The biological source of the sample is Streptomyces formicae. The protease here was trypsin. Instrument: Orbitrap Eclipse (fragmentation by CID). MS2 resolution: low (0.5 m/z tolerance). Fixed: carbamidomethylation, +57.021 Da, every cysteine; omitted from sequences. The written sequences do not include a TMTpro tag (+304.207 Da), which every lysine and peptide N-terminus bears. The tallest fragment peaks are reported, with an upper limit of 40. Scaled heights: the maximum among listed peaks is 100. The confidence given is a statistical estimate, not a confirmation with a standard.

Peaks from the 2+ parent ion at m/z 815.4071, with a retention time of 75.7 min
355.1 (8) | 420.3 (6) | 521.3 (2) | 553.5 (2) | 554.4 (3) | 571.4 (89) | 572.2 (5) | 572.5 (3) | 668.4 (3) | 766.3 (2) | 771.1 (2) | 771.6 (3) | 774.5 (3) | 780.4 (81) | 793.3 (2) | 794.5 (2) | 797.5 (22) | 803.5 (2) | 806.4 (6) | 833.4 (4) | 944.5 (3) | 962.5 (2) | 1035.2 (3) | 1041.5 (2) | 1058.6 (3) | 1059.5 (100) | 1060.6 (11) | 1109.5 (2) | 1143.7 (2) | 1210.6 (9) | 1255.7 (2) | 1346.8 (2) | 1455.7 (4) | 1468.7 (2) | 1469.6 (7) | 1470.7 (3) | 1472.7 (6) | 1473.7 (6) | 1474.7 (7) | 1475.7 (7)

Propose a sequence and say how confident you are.
DTFEFDPVAER
Reliability: 99%

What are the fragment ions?
420.3	b1
521.3	b2
553.5	y5-18
554.4	y5-17
571.4	y5
572.2	y5 M+1
780.4	b4-17
797.5	b4
806.4	prec-18^2
833.4	y7
962.5	y8
1041.5	b6-18
1059.5	b6
1060.6	b6 M+1
1109.5	y9
1210.6	y10
1255.7	b8
1455.7	b10

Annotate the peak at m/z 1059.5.
The identity of the m/z 1059.5 peak is b6: the first 6 residues (DTFEFD), charge 1+.

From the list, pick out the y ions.
y5, y7, y8, y9 and y10.